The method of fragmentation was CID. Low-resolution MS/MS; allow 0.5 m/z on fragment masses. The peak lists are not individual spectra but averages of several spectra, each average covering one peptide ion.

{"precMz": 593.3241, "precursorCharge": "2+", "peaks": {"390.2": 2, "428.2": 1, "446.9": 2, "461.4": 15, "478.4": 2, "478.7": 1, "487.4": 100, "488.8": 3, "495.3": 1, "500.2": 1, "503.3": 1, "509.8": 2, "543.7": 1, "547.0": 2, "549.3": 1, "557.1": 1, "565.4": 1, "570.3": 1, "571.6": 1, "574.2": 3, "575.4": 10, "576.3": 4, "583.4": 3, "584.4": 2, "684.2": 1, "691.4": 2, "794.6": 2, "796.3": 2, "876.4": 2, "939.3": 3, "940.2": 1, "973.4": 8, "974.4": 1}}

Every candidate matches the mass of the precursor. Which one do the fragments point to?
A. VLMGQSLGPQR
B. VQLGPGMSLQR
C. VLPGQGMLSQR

C, i.e. VLPGQGMLSQR. Matched b and y ions per candidate: 4 for A, 4 for B and 9 for C.

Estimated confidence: 99%
Labelled peaks: 487.4 y9²⁺, 973.4 y9, 876.4 y8, 691.4 y6, 974.4 y9 13C